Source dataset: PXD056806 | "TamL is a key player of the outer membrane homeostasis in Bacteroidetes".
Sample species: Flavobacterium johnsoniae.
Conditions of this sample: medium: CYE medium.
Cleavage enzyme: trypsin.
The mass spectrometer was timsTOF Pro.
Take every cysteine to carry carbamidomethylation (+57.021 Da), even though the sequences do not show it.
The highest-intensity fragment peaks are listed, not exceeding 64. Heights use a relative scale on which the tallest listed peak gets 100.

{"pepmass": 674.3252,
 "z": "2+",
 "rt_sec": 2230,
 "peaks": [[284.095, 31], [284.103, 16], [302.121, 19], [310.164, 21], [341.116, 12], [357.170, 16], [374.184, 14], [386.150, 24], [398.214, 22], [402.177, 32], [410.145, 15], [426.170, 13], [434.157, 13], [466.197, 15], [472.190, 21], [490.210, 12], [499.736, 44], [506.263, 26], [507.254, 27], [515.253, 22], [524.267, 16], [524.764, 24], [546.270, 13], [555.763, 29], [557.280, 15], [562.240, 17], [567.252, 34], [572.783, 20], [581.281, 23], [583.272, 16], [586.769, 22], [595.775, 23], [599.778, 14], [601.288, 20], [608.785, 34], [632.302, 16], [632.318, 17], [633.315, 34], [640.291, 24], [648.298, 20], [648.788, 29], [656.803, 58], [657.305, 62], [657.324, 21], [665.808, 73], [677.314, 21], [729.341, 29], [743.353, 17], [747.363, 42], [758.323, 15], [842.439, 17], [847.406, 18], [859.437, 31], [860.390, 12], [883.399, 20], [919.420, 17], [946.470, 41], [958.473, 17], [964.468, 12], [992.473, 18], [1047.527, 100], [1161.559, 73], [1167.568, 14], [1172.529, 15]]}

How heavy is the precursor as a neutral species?
The calculation (m/z − 1.00728) × 2 returns 1346.636 Da.

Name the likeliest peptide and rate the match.
* WNTSINFSHNK [99%]

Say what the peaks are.
284.103 (b2-NH3) | 374.184 (a3) | 398.214 (y3) | 402.177 (b3) | 472.190 (b4-NH3) | 515.253 (y9-H2O++) | 524.267 (y9++) | 572.783 (y10-NH3++) | 581.281 (y10++) | 632.318 (y5) | 665.808 (prec-NH3++) | 729.341 (y6-NH3) | 859.437 (y7) | 946.470 (y8) | 1047.527 (y9) | 1161.559 (y10)

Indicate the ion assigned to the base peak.
Peak m/z 1047.527 -> y9: the last 9 residues (TSINFSHNK), charge 1+.